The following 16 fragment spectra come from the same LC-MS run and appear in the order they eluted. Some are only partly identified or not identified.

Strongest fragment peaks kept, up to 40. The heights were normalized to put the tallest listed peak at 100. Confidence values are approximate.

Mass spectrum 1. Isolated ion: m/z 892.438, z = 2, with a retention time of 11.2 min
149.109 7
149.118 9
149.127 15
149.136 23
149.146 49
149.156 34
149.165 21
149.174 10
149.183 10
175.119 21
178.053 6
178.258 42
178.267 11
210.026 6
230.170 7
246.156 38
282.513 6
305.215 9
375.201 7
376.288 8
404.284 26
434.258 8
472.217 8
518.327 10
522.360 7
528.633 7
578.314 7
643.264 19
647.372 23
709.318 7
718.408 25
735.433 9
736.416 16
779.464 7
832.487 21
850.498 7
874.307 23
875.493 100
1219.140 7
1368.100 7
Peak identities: no ion series assigned
Sequence: unassigned

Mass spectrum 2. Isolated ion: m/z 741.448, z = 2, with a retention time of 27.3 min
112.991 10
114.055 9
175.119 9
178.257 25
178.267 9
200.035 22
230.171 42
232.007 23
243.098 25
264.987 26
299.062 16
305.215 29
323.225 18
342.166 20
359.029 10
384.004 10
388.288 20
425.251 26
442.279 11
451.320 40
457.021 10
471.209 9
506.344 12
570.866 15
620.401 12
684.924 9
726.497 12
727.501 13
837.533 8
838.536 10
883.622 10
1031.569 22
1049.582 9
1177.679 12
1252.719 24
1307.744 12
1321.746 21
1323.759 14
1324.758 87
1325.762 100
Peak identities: 451.320: y1+, 305.215: whole tag, 243.098: b2+, 1031.569: b6+, 342.166: b3+, 570.866: y4++, 620.401: y5++, 883.622: y2+, 471.209: b4+, 684.924: y6++, 114.055: b1+
Sequence: [Acetyl]-AEVEQK[TMTpro]K[TMTpro]
Confidence in the match: 0.99
Stretches of unproven order: none

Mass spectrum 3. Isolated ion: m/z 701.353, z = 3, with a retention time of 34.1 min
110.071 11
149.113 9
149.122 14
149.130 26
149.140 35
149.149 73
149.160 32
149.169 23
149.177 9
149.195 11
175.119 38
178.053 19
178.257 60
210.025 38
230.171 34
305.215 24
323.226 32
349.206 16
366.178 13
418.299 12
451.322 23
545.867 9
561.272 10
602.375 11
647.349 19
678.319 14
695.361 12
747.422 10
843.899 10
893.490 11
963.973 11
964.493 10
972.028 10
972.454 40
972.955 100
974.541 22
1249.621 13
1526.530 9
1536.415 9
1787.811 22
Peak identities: no ion series assigned
Sequence: not identified

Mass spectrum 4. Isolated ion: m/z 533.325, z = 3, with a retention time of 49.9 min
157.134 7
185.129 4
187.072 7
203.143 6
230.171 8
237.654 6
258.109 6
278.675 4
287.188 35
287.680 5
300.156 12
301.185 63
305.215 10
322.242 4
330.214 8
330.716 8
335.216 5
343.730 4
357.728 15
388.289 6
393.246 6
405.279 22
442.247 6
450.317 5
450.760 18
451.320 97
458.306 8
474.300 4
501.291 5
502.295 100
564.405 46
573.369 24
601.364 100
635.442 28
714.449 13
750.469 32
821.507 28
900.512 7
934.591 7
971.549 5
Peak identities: no ion series assigned
Sequence: not identified

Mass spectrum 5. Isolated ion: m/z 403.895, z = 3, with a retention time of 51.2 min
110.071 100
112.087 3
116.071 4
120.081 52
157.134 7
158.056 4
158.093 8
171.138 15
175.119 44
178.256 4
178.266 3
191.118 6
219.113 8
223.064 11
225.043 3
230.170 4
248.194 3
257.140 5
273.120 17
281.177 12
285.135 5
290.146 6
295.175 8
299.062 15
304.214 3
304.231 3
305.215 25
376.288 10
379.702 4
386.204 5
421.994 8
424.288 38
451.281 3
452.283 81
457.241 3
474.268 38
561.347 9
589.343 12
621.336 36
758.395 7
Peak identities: 110.071: immonium H, 452.283: b1+, 120.081: immonium F, 175.119: y1+, 474.268: y4+, 424.288: a1+, 621.336: y5+, 305.215: whole tag, 273.120: y2-NH3+, 589.343: b2+, 561.347: a2+, 295.175: b2++, 219.113: int(FA), 158.093: y1-NH3+, 758.395: y6+, 290.146: y2+, 191.118: int(FA-CO), 257.140: int(HF-CO), 285.135: int(HF), 386.204: y3-NH3+, 379.702: y6++, 112.087: immonium R-NH3, 457.241: y4-NH3+
Sequence: [TMTpro]-FHFAIDR
Confidence in the match: 0.99
Stretches of unproven order: A4-I5

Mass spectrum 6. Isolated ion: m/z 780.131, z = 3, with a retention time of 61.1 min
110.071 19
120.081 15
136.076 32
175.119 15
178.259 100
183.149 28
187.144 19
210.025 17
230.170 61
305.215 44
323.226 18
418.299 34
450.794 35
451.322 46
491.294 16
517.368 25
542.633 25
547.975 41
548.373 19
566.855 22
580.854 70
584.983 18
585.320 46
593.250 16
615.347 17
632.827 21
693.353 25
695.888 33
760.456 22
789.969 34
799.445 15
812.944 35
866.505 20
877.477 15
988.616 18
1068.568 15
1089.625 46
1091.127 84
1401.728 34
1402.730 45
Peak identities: 451.322: y1+, 1089.625: b7-H2O+, 305.215: whole tag, 789.969: y12++, 418.299: b1+, 136.076: immonium Y, 517.368: b2+, 760.456: b4+, 988.616: y7+
Sequence: [TMTpro]-LVQDAYLSRPGQALAK[TMTpro]
Confidence in the match: 0.60
Alternative assignments: something else, probability 0.40

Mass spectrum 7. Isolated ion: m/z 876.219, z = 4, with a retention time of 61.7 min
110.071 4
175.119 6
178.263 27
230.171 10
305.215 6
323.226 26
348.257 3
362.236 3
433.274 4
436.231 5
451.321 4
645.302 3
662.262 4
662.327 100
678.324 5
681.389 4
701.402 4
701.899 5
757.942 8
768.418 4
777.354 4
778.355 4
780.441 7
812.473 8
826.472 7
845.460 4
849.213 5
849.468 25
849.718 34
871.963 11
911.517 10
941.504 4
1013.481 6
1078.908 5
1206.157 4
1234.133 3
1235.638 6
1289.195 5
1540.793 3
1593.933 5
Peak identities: no ion series assigned
Sequence: unknown

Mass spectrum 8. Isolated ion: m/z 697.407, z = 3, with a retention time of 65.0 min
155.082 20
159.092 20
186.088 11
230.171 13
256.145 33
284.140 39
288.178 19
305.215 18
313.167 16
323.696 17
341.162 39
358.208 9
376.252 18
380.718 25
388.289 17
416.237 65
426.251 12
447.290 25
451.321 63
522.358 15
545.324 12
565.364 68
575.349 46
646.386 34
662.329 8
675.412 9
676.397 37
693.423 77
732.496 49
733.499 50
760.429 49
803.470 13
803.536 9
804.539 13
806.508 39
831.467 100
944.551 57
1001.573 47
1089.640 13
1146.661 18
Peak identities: 831.467: b6+, 451.321: y1+, 944.551: b7+, 646.386: b4+, 1146.661: y7+, 305.215: whole tag, 803.470: a6+
Sequence: [TMTpro]-LNGGGQIMLNSLHK[TMTpro]
Confidence in the match: 0.75
Alternative assignments: something else, probability 0.25

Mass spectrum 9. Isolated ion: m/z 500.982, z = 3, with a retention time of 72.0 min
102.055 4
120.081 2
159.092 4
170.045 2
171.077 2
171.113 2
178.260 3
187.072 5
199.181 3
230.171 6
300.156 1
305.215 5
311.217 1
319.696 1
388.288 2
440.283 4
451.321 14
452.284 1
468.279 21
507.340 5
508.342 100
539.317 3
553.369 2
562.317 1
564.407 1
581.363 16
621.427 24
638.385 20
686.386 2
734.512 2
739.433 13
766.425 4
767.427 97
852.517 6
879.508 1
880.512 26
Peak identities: no ion series assigned
Sequence: no reliable match

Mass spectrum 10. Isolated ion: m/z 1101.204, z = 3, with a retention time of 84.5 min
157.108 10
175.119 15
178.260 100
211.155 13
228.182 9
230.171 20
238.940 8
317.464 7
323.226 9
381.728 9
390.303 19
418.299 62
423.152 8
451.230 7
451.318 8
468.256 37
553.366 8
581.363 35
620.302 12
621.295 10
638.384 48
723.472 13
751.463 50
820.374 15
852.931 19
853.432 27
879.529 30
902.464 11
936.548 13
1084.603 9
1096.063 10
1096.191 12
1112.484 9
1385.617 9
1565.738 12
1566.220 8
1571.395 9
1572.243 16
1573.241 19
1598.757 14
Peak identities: no ion series assigned
Sequence: no peptide assigned

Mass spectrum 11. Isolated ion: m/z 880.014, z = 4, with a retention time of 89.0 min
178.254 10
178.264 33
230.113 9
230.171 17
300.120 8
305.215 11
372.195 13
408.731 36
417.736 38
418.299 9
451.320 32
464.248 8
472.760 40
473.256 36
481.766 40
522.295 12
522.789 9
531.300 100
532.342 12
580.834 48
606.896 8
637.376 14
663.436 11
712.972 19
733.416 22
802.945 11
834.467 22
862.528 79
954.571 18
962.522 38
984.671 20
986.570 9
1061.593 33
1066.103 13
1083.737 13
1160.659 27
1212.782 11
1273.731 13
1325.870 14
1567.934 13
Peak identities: no ion series assigned
Sequence: no confident match

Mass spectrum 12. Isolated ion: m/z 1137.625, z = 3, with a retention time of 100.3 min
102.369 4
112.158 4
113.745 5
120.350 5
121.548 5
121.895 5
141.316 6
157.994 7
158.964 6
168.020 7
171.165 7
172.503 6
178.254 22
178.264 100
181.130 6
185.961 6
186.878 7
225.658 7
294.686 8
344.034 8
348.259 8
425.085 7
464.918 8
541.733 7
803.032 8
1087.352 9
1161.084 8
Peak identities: no ion series assigned
Sequence: unidentified

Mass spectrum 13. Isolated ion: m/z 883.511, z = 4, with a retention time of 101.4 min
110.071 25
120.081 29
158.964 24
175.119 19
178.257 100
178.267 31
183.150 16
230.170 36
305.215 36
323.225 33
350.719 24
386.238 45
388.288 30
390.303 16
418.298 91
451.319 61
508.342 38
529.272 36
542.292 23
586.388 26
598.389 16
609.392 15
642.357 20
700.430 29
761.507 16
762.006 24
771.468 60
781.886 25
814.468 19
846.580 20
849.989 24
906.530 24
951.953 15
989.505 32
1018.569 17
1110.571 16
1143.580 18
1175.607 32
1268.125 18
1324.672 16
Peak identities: no ion series assigned
Sequence: none found

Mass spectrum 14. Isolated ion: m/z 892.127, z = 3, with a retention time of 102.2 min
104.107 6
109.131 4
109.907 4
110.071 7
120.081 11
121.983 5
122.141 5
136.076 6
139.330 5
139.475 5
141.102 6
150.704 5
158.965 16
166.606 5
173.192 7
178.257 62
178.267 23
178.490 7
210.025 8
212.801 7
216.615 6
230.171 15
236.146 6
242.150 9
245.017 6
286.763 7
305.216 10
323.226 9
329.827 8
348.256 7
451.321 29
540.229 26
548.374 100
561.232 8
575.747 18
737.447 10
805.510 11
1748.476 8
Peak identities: no ion series assigned
Sequence: unidentified

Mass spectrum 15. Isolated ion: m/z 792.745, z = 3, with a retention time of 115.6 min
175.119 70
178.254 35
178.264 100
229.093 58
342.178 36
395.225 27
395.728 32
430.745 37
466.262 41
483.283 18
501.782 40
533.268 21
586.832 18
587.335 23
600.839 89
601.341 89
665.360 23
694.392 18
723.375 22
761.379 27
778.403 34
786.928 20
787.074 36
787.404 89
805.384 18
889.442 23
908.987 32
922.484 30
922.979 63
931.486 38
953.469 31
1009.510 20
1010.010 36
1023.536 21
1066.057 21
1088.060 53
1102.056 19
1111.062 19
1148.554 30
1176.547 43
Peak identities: no ion series assigned
Sequence: unassigned

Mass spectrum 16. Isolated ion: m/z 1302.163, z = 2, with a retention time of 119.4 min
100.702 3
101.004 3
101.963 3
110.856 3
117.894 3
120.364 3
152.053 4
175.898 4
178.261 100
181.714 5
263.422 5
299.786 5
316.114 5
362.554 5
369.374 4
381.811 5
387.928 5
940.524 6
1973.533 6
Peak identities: 940.524: y6+, 316.114: b3+
Sequence: [Acetyl]-GSELESAMETLINVFHAHSGK[TMTpro]
Confidence in the match: 0.60
Alternative assignments: something else, probability 0.40

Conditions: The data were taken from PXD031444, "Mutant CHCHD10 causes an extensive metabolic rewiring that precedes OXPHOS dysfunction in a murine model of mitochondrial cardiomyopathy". The analysed material came from Mus musculus. Experimental condition: material: heart. Protein digestion was performed with trypsin. Mass spectrometer Orbitrap Fusion Lumos, fragmentation HCD.